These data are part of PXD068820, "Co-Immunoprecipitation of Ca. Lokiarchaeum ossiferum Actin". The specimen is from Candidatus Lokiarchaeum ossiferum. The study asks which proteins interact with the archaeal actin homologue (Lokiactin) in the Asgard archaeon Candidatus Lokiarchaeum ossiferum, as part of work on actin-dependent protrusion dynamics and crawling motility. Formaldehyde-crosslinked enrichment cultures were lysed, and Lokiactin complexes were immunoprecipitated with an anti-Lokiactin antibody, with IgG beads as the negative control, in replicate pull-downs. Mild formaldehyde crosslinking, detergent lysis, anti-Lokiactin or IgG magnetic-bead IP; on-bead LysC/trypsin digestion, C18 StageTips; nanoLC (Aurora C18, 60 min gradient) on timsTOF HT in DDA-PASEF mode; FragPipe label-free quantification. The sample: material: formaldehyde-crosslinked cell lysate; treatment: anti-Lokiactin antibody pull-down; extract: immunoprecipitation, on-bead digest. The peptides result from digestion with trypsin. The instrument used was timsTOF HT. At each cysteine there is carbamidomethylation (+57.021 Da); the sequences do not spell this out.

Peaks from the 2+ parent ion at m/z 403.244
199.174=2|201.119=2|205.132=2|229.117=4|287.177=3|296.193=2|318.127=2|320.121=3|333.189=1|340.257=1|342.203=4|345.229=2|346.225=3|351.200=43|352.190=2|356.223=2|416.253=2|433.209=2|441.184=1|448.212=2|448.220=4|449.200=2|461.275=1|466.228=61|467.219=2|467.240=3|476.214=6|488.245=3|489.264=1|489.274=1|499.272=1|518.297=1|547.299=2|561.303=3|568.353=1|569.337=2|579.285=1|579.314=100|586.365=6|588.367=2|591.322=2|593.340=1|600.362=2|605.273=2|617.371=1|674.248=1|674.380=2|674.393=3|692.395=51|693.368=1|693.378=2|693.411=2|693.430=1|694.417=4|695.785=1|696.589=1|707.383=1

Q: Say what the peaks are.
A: y3 +FGK at 351.200; y4 +D at 466.228; y5 +I at 579.314; y6 +I at 692.395; b3 +III at 340.257; y3-H2O at 333.189; y4-H2O at 448.220; y4-NH3 at 449.200; y5-H2O at 561.303; int(ID) at 229.117; int(DFG) at 320.121; int(IID) at 342.203; int(IDFG) at 433.209

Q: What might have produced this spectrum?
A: IIIDFGK
Certainty: 95%
Other possibilities: n/a

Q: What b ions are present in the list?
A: b3.

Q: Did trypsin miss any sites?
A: None were missed.

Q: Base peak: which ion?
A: m/z 579.314 is identified as y5, representing the last 5 residues (IDFGK), charge 1+.